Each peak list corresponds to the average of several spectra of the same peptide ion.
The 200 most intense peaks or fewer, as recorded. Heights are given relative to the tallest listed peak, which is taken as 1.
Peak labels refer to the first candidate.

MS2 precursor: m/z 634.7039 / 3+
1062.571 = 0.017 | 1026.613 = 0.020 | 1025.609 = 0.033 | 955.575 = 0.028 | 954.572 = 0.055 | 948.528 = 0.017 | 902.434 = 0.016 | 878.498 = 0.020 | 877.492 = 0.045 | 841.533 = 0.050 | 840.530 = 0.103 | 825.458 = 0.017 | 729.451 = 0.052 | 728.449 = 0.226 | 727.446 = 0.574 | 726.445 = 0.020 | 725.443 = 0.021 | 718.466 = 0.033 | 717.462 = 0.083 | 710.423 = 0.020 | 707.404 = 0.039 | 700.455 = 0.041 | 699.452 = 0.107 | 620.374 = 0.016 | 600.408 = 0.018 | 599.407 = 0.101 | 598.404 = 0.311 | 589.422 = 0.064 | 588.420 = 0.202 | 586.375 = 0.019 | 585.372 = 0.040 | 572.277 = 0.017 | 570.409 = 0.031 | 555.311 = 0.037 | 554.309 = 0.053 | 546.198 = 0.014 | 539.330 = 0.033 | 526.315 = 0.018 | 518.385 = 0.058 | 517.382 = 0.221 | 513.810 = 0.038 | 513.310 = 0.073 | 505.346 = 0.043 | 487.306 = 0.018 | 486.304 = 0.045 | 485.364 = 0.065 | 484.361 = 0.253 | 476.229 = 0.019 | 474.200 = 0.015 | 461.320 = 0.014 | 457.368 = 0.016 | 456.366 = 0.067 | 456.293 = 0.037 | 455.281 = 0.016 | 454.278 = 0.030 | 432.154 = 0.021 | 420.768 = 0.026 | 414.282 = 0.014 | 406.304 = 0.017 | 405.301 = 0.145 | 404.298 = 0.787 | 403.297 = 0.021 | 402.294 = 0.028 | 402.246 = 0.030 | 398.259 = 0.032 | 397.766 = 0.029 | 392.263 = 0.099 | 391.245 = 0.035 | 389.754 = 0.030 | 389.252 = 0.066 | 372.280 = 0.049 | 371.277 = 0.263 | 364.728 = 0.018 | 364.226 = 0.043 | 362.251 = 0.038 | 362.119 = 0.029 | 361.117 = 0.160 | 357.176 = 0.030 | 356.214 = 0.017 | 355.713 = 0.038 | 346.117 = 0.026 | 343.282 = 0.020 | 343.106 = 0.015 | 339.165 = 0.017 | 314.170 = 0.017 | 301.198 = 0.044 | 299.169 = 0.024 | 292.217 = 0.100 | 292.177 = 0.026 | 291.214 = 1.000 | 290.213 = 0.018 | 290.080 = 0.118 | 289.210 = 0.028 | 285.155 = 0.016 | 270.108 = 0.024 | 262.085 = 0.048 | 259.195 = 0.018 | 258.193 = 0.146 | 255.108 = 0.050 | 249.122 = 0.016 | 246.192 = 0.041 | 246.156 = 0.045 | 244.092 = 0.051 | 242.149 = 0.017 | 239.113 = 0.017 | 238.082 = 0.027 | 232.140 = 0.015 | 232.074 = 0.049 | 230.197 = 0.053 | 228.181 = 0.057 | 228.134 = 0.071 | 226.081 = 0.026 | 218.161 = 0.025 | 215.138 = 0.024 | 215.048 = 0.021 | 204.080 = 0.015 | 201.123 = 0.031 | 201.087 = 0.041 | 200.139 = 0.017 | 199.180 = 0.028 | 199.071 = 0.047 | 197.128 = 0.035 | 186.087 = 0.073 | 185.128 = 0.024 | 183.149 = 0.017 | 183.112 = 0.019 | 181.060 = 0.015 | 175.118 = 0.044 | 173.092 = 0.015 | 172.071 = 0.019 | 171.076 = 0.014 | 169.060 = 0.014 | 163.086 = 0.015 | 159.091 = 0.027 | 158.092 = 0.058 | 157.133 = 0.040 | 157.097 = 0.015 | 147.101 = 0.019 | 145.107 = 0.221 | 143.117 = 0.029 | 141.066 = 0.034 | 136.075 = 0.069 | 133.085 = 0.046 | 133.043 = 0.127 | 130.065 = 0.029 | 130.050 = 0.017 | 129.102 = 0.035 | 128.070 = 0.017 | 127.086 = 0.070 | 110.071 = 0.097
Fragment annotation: y1 (291.21), y2 (404.30), b5 (727.45), b4 (598.40), b2 (371.28), b3 (484.36), b5 13C (728.45), y3 (517.38), tag ion (145.11), y4 (588.42), internal AC(+57.02)E (361.12), b1 (258.19), y2 13C (405.30), imm. C(cam) (133.04), internal C(+57.02)E (290.08), y5-H2O (699.45), b6 (840.53), b4 13C (599.41), y1 13C (292.22), y5 (717.46), internal NA (186.09), internal LN (228.13), a3 (456.37), b3 13C (485.36), y4 13C (589.42), internal NA-CO (158.09), y3 13C (518.39), b7 (954.57), a1 (230.20), b5 13C2 (729.45), internal NE (244.09), b6 13C (841.53), internal AC(+57.02) (232.07), b2 13C (372.28), internal C(+57.02)E-CO (262.09), y6 (877.49), y5-H2O 13C (700.46), internal EA (201.09), internal AI-CO (157.13), y5 13C (718.47), b8 (1025.61), y4-H2O (570.41), internal LNE (357.18), internal AC(+57.02)E 13C (362.12), b7 13C (955.58), internal NE-H2O (226.08), internal NAC(+57.02) (346.12), internal INA (299.17), internal AI (185.13), internal AC(+57.02)EA (432.15), a2 (343.28), y6 13C (878.50), b8 13C (1026.61), b5-NH3 (710.42), b4 13C2 (600.41), b1 13C (259.20), internal LNE-H2O (339.17), y2 13C2 (406.30), internal EAI (314.17), y8 (1062.57), y7 (948.53), internal LN-CO (200.14), a3 13C (457.37), internal EA-CO (173.09), internal AC(+57.02)E-H2O (343.11), internal C(+57.02)EAI (474.20), internal AC(+57.02)-CO (204.08)
Proposed peptide: (+144.10)-LLLNEINAC(+57.02)EAILK(+144.10) [0.99]
Modified residues: an iTRAQ 4-plex tag on the N-terminus, carbamidomethylation on C9 and an iTRAQ 4-plex tag on K14
Monoisotopic mass: 1901.0900 Da
Matched intensity: 73%
Bond coverage: 13 of 13

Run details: Organism(s): Plasmodium falciparum. The fragmentation method was HCD.